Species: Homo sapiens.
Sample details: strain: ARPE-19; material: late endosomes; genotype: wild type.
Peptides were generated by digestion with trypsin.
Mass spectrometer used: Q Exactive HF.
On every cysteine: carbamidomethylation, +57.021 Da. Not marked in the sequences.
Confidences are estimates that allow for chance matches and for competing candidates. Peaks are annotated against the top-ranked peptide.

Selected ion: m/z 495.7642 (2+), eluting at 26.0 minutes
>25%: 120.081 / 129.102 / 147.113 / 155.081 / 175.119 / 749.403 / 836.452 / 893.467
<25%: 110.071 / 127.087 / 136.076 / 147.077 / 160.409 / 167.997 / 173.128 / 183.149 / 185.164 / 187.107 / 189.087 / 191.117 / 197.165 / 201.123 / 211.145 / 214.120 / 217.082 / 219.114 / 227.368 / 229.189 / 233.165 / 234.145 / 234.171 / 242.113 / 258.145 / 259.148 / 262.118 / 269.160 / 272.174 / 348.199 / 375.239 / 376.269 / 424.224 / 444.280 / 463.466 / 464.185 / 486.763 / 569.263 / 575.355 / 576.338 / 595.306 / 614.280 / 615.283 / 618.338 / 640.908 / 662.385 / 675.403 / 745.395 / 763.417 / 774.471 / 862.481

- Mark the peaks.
  y1 +R 175.119 | y3 +SL 375.239 | y5 +SL 575.355 | y6 +S 662.385 | y7 +S 749.403 | y8 +S 836.452 | y9 +G 893.467 | b2 +PG 155.081 | b3 +S 242.113 | a2 127.087 | a3 214.120 | precursor-H2O²⁺ 486.763

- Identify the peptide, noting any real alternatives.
  PGSSSSLSLR
Confidence: 0.99

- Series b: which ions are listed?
  b2 and b3.

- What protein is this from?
  Battenin (CLN3, Q13286), residues 263 to 272.

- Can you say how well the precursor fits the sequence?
  The calculated m/z equals 495.7644; accordingly, the error equals -0.3 ppm.

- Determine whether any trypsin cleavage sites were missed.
  No missed cleavages.